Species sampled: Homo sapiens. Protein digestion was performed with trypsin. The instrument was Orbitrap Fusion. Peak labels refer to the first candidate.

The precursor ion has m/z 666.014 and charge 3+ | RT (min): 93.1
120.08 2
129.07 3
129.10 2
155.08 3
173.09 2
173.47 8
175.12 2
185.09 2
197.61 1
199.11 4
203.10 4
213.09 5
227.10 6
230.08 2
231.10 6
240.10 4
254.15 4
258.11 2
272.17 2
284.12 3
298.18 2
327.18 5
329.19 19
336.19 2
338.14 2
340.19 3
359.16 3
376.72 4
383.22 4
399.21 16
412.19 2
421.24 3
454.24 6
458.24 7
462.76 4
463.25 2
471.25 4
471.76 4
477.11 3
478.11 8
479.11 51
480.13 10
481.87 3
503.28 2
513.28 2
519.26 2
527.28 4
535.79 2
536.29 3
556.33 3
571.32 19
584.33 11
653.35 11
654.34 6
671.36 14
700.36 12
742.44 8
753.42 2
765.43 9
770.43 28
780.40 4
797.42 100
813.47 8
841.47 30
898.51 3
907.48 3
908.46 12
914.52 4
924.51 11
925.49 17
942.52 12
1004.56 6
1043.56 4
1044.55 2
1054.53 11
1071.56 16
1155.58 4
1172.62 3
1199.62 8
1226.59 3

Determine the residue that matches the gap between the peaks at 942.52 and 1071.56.
It works out to 129.04, which fits glutamate (E) (residue mass 129.04).

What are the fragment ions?
- 155.08: int(GP)
- 173.09: int(AT)
- 175.12: y1
- 199.11: int(PE-CO)
- 203.10: int(TE-CO)
- 213.09: int(TE-H2O)
- 227.10: int(PE)
- 231.10: int(TE)
- 240.10: int(EQ-H2O)
- 258.11: int(EQ)
- 272.17: y2
- 284.12: int(EGP)
- 327.18: b5-H2O++
- 329.19: y3
- 336.19: b5++
- 340.19: int(PEL)
- 359.16: int(TEQ)
- 376.72: b6-H2O++
- 399.21: y7++
- 421.24: b7++
- 454.24: y8-H2O++
- 458.24: y4
- 462.76: b8-H2O++
- 463.25: b8-NH3++
- 471.25: b3
- 471.76: b8++
- 527.28: b9-H2O++
- 536.29: b9++
- 571.32: y5
- 584.33: b4
- 653.35: b5-H2O
- 654.34: b5-NH3
- 671.36: b5
- 700.36: y6
- 742.44: a6
- 770.43: b6
- 780.40: y7-NH3
- 797.42: y7
- 813.47: a7
- 841.47: b7
- 908.46: y8-NH3
- 914.52: a8
- 924.51: b8-H2O
- 925.49: y8
- 942.52: b8
- 1043.56: a9
- 1054.53: y9
- 1071.56: b9
- 1155.58: y10
- 1199.62: b10
- 1226.59: y11

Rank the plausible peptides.
RWQLSVATEQPELEGPR (99%)